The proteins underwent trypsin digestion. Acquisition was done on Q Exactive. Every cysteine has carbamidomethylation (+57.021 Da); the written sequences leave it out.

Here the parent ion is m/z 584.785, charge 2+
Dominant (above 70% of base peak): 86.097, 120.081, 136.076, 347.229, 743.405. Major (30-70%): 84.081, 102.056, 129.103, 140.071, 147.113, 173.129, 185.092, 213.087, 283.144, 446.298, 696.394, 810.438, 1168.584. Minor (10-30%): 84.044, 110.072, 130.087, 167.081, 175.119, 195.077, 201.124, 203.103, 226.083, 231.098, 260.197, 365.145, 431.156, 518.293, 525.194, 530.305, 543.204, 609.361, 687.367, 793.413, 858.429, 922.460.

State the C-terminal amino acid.
Residue: lysine (K).

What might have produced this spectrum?
FYDPQSGNIK
Assignment confidence: secure

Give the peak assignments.
147.11 [y(1)], 260.20 [y(2)], 518.29 [y(5)], 743.41 [y(7)], 858.43 [y(8)], 129.10 [y(1)-H2O], 130.09 [y(1)-NH3], 283.14 [a(2)], 84.04 [imm. Q-NH3], 84.08 [imm. K-NH3], 86.10 [imm. L/I], 120.08 [imm. F], 136.08 [imm. Y]

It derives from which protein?
ABC transporter ATP-binding protein (FUT82_04295, A0A0B7GTA9, Treponema phagedenis), residues 390 to 399.

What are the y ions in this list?
y1, y2, y5, y7 and y8.

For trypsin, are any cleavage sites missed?
No missed cleavages.